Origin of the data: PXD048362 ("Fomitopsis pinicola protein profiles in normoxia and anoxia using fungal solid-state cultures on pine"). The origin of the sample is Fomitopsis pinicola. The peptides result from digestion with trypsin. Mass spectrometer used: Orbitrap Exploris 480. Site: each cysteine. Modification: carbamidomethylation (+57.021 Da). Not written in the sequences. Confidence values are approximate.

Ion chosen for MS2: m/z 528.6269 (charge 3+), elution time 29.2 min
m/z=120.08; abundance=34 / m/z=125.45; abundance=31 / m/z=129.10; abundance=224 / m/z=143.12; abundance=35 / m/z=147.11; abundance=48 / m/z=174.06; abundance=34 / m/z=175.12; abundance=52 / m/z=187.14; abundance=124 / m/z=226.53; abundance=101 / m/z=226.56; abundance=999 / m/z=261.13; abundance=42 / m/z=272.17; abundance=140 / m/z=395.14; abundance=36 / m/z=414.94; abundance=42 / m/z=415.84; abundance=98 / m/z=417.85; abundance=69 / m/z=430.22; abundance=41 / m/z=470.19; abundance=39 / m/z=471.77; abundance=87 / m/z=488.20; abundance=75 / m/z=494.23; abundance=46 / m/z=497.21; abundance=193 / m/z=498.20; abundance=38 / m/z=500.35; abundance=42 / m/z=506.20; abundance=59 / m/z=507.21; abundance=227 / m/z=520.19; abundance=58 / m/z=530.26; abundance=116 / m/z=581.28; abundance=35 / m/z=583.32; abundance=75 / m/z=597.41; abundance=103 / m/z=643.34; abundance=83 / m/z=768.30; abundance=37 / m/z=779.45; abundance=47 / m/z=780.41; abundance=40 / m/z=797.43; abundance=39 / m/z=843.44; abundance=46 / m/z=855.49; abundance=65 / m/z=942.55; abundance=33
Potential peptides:
  EKDDLKEEPIIVR	strong
Modifications: none
Formula: C69H118N18O24
Mass error: +1.4 ppm
Matched intensity: 11%
Cleavages seen: 5 of 12
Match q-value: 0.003
Order not shown by the fragments: E1-D4, L5-K6, I10-V12
Fragment assignments: 175.12: y1 +R, 500.35: y4 +IIV, 597.41: y5 +P, 855.49: y7 +EE, 488.20: b4, 494.23: b8++, 470.19: b4-H2O